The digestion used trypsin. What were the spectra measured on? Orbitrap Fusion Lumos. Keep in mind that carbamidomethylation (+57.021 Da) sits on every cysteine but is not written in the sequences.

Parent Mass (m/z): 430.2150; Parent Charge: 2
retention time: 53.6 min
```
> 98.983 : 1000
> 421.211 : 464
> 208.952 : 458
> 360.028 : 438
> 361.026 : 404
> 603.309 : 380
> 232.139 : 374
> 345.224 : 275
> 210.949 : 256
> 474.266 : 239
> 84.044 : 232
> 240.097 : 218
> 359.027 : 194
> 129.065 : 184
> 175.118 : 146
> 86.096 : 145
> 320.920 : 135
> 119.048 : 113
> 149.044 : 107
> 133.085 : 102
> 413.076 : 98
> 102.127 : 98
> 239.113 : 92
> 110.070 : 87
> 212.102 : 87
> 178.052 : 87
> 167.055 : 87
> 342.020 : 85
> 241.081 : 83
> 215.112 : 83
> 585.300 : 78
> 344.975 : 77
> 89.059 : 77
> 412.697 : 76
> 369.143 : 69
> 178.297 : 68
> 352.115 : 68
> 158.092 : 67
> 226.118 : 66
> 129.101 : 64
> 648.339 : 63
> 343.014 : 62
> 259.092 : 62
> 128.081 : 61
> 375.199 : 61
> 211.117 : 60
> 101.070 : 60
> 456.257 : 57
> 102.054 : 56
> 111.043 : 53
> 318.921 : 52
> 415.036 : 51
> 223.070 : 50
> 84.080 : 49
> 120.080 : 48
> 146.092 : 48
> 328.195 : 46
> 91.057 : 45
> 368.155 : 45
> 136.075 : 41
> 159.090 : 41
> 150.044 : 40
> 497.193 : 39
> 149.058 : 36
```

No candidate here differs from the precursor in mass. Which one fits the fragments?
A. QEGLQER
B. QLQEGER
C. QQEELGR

Pick C, QQEELGR. How many b and y ions match? 1 for A, 1 for B and 5 for C.

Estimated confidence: confident
Peak identities: 84.044: imm E-H2O, 86.096: imm L/I, 101.070: a1, 102.054: imm E, 158.092: y1-NH3, 175.118: y1, 215.112: y2-NH3, 232.139: y2, 239.113: b2-H2O, 240.097: b2-NH3, 328.195: y3-NH3, 345.224: y3, 368.155: b3-H2O, 369.143: b3-NH3, 421.211: precursor-H2O++, 456.257: y4-H2O, 474.266: y4, 497.193: b4-H2O, 585.300: y5-H2O, 603.309: y5